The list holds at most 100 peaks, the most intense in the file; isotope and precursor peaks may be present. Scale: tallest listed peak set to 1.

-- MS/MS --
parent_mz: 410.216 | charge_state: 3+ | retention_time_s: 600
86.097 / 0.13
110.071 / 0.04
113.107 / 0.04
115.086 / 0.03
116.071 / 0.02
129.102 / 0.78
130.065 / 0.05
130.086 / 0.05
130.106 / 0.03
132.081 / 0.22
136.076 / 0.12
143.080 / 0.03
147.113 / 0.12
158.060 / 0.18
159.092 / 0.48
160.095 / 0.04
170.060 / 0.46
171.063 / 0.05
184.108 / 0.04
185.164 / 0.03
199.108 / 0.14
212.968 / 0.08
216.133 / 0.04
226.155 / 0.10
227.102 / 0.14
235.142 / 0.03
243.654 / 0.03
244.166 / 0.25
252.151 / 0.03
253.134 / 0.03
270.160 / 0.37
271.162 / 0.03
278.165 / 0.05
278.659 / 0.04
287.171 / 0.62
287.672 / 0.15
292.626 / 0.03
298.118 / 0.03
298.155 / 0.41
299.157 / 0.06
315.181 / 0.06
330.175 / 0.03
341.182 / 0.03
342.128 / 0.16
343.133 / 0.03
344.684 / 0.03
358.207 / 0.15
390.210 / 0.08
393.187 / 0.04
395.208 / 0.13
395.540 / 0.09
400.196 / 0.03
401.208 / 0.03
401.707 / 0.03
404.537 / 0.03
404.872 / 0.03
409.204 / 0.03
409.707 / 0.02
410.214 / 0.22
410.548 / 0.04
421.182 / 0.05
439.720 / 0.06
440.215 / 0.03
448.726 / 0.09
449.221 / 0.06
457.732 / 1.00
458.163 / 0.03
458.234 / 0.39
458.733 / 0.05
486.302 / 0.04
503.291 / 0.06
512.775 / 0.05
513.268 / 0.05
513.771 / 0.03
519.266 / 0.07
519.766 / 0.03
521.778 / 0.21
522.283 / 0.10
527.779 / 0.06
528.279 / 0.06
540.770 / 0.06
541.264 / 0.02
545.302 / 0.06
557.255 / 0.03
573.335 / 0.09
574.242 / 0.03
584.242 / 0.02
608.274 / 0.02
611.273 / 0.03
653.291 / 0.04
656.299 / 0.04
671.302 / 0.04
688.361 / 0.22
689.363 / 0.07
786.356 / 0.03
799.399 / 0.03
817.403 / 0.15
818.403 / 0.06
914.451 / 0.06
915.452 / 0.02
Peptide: WKPEDSKNPK
Chance of being right: 99%
Modifications: none
Elemental formula: C55H85N15O17
Explained intensity: 70%
Backbone bonds with an ion: 9 of 9
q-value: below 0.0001
From protein: Kynurenine/alpha-aminoadipate aminotransferase, mitochondrial (AADAT, Q5E9N4)
Location: 178-187
Neutral mass: 1227.626 Da
Fragment assignments: 457.73 = y8++; 129.10 = y1-H2O; 287.17 = y5++; 159.09 = imm. W; 298.16 = b2-NH3; 458.23 = y8++ iso1; 244.17 = y2; 688.36 = y6; 410.21 = prec+++; 521.78 = y9++; 342.13 = int(PED); 817.40 = y7; 287.67 = y5++ iso1; 358.21 = y3; 227.10 = int(PE); 199.11 = int(PE-CO); 395.21 = b3-NH3; 147.11 = y1; 226.16 = y2-H2O; 522.28 = y9++ iso1; 448.73 = y8-H2O++; 573.34 = y5; 689.36 = y6 iso1; 315.18 = b2; 818.40 = y7 iso1; 299.16 = b2-NH3 iso1; 449.22 = y8-NH3++; 914.45 = y8; 458.73 = y8++ iso2; 513.27 = y9-NH3++; 512.78 = y9-H2O++; 130.09 = y1-NH3; 278.17 = y5-H2O++; 486.30 = y4; 216.13 = int(SK); 160.10 = imm. W iso1; 671.30 = int(PEDSKN); 656.30 = b5; 278.66 = y5-NH3++; 410.55 = prec+++ iso1; 404.54 = prec-NH3+++; 235.14 = y4-NH3++; 400.20 = y7-H2O++; 344.68 = y6++; 557.26 = int(PEDSK); 330.18 = int(SKN); 513.77 = y9-NH3++ iso1; 343.13 = int(PED) iso1; 130.11 = y1-H2O iso1; 404.87 = prec-NH3+++ iso1; 799.40 = y7-H2O; 341.18 = y3-NH3; 243.65 = y4++; 915.45 = y8 iso1

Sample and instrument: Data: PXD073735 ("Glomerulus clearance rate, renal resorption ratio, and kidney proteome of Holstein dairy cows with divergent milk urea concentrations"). Organism: Bos taurus. Sample conditions: strain: German Holstein; material: kidney cortex and medulla; medium: total mixed ration, 15% crude protein. enzyme=trypsin. These spectra were measured on Q Exactive HF.